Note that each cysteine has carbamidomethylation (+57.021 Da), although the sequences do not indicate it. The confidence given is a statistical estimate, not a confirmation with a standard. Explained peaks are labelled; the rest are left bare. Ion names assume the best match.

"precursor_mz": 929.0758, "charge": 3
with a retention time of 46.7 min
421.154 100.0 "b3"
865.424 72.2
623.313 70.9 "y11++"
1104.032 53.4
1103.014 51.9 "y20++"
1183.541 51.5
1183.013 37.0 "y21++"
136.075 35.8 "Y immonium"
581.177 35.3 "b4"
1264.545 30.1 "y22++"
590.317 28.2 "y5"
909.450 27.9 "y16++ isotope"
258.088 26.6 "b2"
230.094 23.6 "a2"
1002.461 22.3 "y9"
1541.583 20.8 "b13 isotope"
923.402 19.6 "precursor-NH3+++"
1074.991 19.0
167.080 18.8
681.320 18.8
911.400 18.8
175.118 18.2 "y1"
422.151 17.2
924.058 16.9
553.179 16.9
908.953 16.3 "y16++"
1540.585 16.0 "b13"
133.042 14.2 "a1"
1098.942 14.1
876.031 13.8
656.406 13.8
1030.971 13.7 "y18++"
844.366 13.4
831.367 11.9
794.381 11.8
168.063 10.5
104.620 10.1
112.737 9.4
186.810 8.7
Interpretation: CPYCGSEDTQVKDSRPAEDNTSIR
Reliability: strong, 90%
Lower-ranked matches: n/a
Mods: only the fixed ones
Molecular formula: C111H177N35O45S2
Calculated monoisotopic mass: 2784.2079 Da
Error: -0.8 ppm
Intensity explained: 59%
Source protein: Transcriptional repressor NrdR (nrdR, B5ZXT9)
Residues: 3-26

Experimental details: Digested with trypsin. Run on Orbitrap Exploris 480, fragmented with HCD.